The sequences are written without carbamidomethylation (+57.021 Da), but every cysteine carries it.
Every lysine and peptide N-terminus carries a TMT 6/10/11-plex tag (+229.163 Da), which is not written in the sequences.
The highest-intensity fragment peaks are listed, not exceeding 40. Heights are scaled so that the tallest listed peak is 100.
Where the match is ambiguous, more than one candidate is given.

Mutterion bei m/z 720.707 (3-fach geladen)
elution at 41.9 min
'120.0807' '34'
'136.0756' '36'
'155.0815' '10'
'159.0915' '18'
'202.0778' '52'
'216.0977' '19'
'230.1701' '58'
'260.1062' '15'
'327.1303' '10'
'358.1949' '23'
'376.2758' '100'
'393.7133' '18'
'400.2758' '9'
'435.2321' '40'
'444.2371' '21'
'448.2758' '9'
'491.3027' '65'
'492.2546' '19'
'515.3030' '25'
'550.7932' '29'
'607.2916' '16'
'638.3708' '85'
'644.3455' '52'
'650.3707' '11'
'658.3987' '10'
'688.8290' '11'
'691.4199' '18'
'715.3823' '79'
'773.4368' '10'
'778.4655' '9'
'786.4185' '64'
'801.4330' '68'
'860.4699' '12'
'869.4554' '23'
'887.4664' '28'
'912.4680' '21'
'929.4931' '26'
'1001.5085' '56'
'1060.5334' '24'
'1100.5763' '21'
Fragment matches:
376.2758	y1
638.3708	y3
715.3823	b5
801.4330	y4
491.3027	y2
786.4185	b6
230.1701	tag ion
1001.5085	b8
644.3455	b4
136.0756	Imm-Y
120.0807	Imm-F
887.4664	b7
929.4931	y5
515.3030	b3
1060.5334	y6
869.4554	b7-H2O
1100.5763	b9
912.4680	y5-NH3
216.0977	int(TN)
260.1062	int(MQ)
400.2758	b2
Proposed peptides:
#1 AVDEAATNVMQYFDK [high]
PTMs: only the fixed ones | Molecular formula: C90[13C]8H152N20[15N]2O30S | Cleavage: one end was not made by the enzyme | Stretches of unproven order: A1-V2

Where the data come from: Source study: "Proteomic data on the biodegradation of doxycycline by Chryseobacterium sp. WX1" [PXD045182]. Species of origin: Chryseobacterium sp. P567. Experimental condition: strain: WX1; material: cells; time: 24 h; medium: doxycycline degradation medium. enzyme=trypsin. Mass spectrometer: Orbitrap Exploris 480. Fragmentation method: HCD.